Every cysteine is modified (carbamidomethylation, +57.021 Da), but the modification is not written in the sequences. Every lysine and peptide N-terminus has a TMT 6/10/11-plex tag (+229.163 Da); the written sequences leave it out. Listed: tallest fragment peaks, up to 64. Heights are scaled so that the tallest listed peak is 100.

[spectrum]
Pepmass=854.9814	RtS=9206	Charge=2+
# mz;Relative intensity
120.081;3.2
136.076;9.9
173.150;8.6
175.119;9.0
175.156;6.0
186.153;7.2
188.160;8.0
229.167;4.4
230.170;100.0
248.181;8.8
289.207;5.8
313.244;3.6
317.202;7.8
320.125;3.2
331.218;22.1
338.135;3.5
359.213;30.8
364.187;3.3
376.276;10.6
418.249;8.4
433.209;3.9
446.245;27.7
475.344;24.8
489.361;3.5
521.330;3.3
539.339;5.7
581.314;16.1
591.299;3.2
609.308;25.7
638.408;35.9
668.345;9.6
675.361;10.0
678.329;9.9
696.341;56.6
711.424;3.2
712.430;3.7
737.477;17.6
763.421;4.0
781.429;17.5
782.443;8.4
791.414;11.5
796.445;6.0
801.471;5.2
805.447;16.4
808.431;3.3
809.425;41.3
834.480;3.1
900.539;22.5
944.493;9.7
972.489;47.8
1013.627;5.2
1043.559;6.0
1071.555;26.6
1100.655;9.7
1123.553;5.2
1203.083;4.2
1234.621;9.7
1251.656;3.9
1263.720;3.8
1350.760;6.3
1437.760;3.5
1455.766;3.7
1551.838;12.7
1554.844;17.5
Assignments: 475.344 = y2 +KV, 638.408 = y3 +Y, 737.477 = y4 +V, 900.539 = y5 +Y, 1013.627 = y6 +I, 1100.655 = y7 +S, 1263.720 = y8 +Y, 1350.760 = y9 +S, 359.213 = b1 +E, 446.245 = b2 +S, 609.308 = b3 +Y, 696.341 = b4 +S, 809.425 = b5 +I, 972.489 = b6 +Y, 1071.555 = b7 +V, 1234.621 = b8 +Y, 796.445 = b9^2 +K, 591.299 = b3-H2O, 678.329 = b4-H2O, 791.414 = b5-H2O, 331.218 = a1, 418.249 = a2, 581.314 = a3, 668.345 = a4, 781.429 = a5, 944.493 = a6, 1043.559 = a7, 320.125 = int. SYS-H2O, 338.135 = int. SYS, 364.187 = int. YSI, 521.330 = int. YK, 136.076 = Imm-Y, 230.170 = tag ion
Possible sequences: {"ESYSIYVYKV": "very strong, 99%"}
Mods: only the fixed ones
Monoisotopic mass: 1707.9489 Da
Precursor error: -0.4 ppm
Bonds covered: 9 of 9
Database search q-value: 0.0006
Neutral mass: 1707.948 Da

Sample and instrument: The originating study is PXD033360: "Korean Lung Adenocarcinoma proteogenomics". The sample analysed here came from Homo sapiens. Protease for the digest: trypsin. Acquisition: HCD on Q Exactive.